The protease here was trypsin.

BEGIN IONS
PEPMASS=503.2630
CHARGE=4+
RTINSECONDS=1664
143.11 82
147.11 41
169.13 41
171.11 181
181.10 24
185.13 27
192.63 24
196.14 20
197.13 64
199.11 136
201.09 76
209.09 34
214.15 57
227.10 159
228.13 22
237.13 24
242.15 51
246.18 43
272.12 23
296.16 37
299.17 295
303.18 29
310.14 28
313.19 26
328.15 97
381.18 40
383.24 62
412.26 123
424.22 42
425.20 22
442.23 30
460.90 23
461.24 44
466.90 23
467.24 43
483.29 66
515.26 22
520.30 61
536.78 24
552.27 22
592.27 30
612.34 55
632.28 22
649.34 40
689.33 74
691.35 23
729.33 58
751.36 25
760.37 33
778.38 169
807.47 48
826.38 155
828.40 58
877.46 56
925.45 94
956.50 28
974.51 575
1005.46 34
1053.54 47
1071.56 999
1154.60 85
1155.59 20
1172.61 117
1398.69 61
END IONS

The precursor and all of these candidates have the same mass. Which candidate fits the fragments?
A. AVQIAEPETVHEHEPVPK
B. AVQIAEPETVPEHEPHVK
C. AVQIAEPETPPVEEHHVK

It is C, AVQIAEPETPPVEEHHVK. Ion matches (b and y): 10 for A, 12 for B and 16 for C.

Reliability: 99%
Fragment matches: y1 = 147.11; y2 = 246.18; y3 = 383.24; y4 = 520.30; y5 = 649.34; y6 = 778.38; y8 = 974.51; y9 = 1071.56; y10 = 1172.61; y12 = 1398.69; y12+++ = 466.90; b2 = 171.11; b3 = 299.17; b4 = 412.26; b5 = 483.29; b6 = 612.34; y6-H2O = 760.37; y9-H2O = 1053.54; y10-H2O = 1154.60; y10-NH3 = 1155.59; internal-PV-CO = 169.13; internal-TP-H2O = 181.10; internal-IA = 185.13; internal-PV = 197.13; internal-TP = 199.11; internal-AE = 201.09; internal-EP-H2O = 209.09; internal-QI-CO = 214.15; internal-EP = 227.10; internal-VQ = 228.13; internal-HV = 237.13; internal-QI = 242.15; internal-TPP = 296.16; internal-PET-H2O = 310.14; internal-QIA = 313.19; internal-PET = 328.15; internal-PETP = 425.20; internal-QIAE = 442.23; internal-PPVEE = 552.27; internal-PVEEH = 592.27; internal-PPVEEH = 689.33; internal-PVEEHH = 729.33